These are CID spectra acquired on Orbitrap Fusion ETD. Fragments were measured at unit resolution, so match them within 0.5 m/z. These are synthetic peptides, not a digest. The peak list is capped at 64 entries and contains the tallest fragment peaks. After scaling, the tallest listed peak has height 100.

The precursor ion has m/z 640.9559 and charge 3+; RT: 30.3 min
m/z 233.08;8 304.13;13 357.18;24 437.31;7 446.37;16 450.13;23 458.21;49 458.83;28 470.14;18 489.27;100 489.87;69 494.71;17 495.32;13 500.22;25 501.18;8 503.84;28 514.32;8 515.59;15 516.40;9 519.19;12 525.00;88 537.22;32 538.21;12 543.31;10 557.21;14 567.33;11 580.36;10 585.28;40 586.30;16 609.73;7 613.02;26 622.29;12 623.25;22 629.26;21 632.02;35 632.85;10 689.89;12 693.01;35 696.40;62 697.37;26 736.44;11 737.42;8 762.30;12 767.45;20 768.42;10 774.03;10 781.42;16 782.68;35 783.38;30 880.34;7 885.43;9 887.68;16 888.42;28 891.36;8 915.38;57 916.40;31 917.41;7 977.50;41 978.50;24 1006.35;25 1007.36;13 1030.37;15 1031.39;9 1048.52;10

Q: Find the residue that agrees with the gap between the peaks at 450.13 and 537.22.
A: gap=87.09; residue=serine (S); residue mass=87.03

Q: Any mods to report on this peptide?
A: Yes. The peptide carries the following: carbamidomethylation on C12.

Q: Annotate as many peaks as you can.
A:
mz,ion
357.18,y3
543.31,y4
915.38,y7
458.21,y7^2
1030.37,y8
515.59,y8^2
580.36,y9^2
693.01,y11^2
736.44,y12^2
450.13,b4
537.22,b5
762.30,b7
891.36,b8
446.37,b8^2
1006.35,b9
503.84,b9^2
609.73,b11^2
689.89,b12^2
782.68,b13^2
304.13,b3-H2O
519.19,b5-H2O
437.31,b8-H2O^2
494.71,b9-H2O^2
538.21,b5 13C
916.40,y7 13C
1007.36,b9 13C
1031.39,y8 13C

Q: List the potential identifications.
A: HSPQSPQEDPDC[+57.0215]WPLK 99%